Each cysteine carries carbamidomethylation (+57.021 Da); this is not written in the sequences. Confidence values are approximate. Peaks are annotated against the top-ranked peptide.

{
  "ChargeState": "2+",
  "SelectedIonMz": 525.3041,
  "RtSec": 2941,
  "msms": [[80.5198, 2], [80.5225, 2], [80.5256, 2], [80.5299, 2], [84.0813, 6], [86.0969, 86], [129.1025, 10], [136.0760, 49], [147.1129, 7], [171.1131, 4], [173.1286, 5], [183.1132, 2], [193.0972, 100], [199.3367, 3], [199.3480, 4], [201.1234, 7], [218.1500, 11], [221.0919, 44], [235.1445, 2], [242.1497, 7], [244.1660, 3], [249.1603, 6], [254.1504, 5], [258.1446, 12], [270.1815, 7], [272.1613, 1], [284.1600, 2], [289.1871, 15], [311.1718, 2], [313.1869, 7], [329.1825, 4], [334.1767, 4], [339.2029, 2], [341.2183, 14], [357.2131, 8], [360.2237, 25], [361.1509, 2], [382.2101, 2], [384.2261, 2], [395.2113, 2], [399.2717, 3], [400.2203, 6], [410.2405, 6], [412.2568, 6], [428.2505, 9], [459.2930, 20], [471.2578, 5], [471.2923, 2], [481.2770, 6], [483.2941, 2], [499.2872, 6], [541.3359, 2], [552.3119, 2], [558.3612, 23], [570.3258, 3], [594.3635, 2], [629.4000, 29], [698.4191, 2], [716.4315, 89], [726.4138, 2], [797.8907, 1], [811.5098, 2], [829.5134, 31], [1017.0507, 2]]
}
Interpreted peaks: 147.11 is y1, 218.15 is y2, 289.19 is y3, 360.22 is y4, 459.29 is y5, 558.36 is y6, 629.40 is y7, 716.43 is y8, 829.51 is y9, 221.09 is b2, 334.18 is b3, 129.10 is y1-H2O, 201.12 is y2-NH3, 272.16 is y3-NH3, 541.34 is y6-NH3, 698.42 is y8-H2O, 811.51 is y9-H2O, 193.10 is a2, 171.11 is internal-AV, 242.15 is internal-VAA, 258.14 is internal-SAV, 270.18 is internal-AVV, 313.19 is internal-VAAA, 341.22 is internal-AVVA, 357.21 is internal-SAVV, 84.08 is Imm-K-NH3, 86.10 is Imm-L/I, 136.08 is Imm-Y
Putative IDs:
#1 GYLSAVVAAAK | confident, 99%
Elemental formula: C48H80N12O14; Calculated mass: 1048.5917 Da; Error: +1.9 ppm; Explained intensity: 84%; Bonds covered: 9 of 10; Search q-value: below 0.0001; Protein match: FMN-binding protein (FUT82_10680, A0A0B7GSV5); Position in protein: 167-177; Observed mass: 1048.594 Da

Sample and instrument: Enzymatic digestion was performed using trypsin. Source instrument: Q Exactive.